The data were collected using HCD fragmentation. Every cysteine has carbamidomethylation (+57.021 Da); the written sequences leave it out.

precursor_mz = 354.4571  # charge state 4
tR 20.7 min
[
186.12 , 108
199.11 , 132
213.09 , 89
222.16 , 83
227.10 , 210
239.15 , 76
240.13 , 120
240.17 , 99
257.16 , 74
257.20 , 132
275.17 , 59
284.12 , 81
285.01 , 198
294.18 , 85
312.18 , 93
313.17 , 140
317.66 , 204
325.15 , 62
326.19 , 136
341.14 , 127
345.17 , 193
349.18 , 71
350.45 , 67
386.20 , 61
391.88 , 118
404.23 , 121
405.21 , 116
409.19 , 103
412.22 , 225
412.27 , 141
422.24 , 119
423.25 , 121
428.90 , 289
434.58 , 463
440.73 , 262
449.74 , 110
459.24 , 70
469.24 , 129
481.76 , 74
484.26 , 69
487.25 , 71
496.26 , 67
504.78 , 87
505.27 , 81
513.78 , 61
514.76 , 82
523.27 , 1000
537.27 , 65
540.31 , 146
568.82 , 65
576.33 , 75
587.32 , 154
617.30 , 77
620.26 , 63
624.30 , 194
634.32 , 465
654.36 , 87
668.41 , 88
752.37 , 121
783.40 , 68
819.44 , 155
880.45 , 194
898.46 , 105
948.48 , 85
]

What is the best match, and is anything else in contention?
1) IKKPEGKPDQKF	near certain, 99%

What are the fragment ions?
| m/z | ion |
|---|---|
| 284.12 | internal-PEG |
| 294.18 | y2 |
| 317.66 | y5++ |
| 341.14 | internal-PDQ |
| 349.18 | y9+++ |
| 391.88 | y10+++ |
| 404.23 | y3-H2O |
| 405.21 | y3-NH3 |
| 412.22 | internal-KPEG |
| 422.24 | y3 |
| 434.58 | y11+++ |
| 469.24 | internal-KPDQ |
| 514.76 | y9-NH3++ |
| 523.27 | y9++ |
| 537.27 | y4 |
| 587.32 | y10++ |
| 617.30 | y5-NH3 |
| 624.30 | internal-PEGKPD |
| 634.32 | y5 |
| 819.44 | y7 |
| 948.48 | y8 |

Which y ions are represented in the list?
y2, y3, y4, y5, y7, y8, y9, y10 and y11.

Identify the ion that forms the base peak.
What appears at m/z 523.27 is y9++, namely the last 9 residues (PEGKPDQKF), charge 2+.

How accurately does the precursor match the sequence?
Since the calculated m/z is 354.4568, the error works out to +0.9 ppm.

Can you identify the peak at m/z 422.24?
Ion y3 is the peak at m/z 422.24: the last 3 residues (QKF), charge 1+.